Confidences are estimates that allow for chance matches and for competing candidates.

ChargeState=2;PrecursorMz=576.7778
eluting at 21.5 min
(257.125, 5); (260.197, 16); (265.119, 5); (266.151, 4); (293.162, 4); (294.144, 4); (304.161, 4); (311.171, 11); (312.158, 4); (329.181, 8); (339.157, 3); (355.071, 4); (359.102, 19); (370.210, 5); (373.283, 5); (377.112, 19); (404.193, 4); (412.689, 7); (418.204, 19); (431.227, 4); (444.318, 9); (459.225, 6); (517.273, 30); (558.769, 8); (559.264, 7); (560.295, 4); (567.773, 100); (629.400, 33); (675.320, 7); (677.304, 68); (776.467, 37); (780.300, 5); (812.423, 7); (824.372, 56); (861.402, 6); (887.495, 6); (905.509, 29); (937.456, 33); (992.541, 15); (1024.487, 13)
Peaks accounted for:
y2 +ER: 304.161
y3 +N: 418.204
y4 +V: 517.273
y5 +C[+57.0215]: 677.304
y5(2+): 339.157
y6 +F: 824.372
y6(2+): 412.689
y7 +L: 937.456
y8 +S: 1024.487
b3 +QSL: 329.181
b3-18: 311.171
b3-17: 312.158
b4-17: 459.225
precursor-18(2+): 567.773
Sequences that fit:
1. QSLFC[+57.0215]VNER	very strong, 99%
Formula: C48H77N15O16S; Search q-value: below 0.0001; Protein: Phosphatidylserine decarboxylase proenzyme (psd, Q1D614); Organism: Myxococcus xanthus; Observed mass: 1151.541 Da
Likely co-fragmented peptide: C[+57.0215]SEFGQAIIK, 2+, precursor 576.79. Ions: y2 260.197, y3 373.283, b3 377.112, y4 444.318, y6 629.400, y7 776.467, b7 780.300, y8 905.509, y9 992.541

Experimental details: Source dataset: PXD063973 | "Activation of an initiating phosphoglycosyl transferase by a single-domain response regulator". Taxonomy: Myxococcus xanthus DK 1622. The sample: strain: DK1622 background; material: cells. The proteins were cleaved with trypsin. Spectra were acquired by HCD fragmentation; the instrument was Orbitrap Exploris 480.